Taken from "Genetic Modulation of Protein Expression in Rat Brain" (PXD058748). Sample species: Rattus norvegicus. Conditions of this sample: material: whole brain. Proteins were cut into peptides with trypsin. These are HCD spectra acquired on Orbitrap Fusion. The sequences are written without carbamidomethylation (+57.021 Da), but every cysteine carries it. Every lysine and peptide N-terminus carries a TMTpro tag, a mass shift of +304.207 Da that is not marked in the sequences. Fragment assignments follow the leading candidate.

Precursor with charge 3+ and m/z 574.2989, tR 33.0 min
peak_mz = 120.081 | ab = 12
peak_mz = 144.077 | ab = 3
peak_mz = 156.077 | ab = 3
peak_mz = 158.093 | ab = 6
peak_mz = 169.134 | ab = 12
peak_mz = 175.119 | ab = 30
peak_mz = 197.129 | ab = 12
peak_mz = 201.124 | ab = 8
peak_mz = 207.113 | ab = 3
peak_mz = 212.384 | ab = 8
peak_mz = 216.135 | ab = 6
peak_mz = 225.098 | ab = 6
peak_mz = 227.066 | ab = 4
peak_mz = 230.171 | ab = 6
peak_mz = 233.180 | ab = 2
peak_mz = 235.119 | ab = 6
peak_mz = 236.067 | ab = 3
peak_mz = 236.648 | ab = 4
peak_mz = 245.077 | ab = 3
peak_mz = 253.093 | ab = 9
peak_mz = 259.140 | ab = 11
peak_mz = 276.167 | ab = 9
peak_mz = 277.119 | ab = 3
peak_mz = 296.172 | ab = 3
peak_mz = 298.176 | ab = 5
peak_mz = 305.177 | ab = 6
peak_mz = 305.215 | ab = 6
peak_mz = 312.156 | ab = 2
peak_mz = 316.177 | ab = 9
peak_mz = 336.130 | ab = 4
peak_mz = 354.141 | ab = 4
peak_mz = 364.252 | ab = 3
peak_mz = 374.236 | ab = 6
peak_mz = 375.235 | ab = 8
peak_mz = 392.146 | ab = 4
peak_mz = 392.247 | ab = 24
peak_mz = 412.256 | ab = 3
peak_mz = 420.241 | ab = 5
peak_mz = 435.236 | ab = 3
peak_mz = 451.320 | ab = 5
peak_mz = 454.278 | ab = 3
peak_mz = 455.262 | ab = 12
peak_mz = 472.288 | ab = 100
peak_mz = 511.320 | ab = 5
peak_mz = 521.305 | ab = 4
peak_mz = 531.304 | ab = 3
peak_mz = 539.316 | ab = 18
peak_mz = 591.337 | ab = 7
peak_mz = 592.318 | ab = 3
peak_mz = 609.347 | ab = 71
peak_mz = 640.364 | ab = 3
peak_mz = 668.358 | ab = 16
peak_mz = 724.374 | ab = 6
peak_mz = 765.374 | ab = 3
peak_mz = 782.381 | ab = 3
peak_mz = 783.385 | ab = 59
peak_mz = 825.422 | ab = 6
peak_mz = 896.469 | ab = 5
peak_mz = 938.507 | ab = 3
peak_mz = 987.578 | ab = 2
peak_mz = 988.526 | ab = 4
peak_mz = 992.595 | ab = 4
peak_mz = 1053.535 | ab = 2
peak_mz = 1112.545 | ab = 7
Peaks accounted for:
| m/z | ion |
|---|---|
| 175.119 | y1 |
| 276.167 | y2 |
| 375.235 | y3 |
| 472.288 | y4 |
| 236.648 | y4^2 |
| 609.347 | y5 |
| 305.177 | y5^2 |
| 724.374 | y6 |
| 825.422 | y7 |
| 938.507 | y8 |
| 1053.535 | y9 |
| 392.247 | b1 |
| 539.316 | b2 |
| 668.358 | b3 |
| 783.385 | b4 |
| 896.469 | b5 |
| 1112.545 | b7 |
| 158.093 | y1-NH3 |
| 259.140 | y2-NH3 |
| 454.278 | y4-H2O |
| 455.262 | y4-NH3 |
| 591.337 | y5-H2O |
| 592.318 | y5-NH3 |
| 296.172 | y5-H2O^2 |
| 521.305 | b2-H2O |
| 765.374 | b4-H2O |
| 364.252 | a1 |
| 511.320 | a2 |
| 640.364 | a3 |
| 169.134 | PV-CO internal |
| 197.129 | PV internal |
| 201.124 | VT internal |
| 225.098 | DH-CO internal |
| 227.066 | ED-H2O internal |
| 235.119 | HP internal |
| 245.077 | ED internal |
| 253.093 | DH internal |
| 277.119 | FE internal |
| 298.176 | PVT internal |
| 336.130 | TDH-H2O internal |
| 354.141 | TDH internal |
| 392.146 | FED internal |
| 435.236 | HPVT internal |
| 120.081 | immonium F |
| 305.215 | intact tag |
Proposed peptides: {"SFEDLTDHPVTR": 0.99}
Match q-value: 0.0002 | From protein: Disintegrin and metalloproteinase domain-containing protein 17 (Adam17, Q9Z1K9) | Protein positions: 794-805 | Protein's organism: Rattus norvegicus | Precursor neutral mass: 1719.875 Da | Stretches of unproven order: none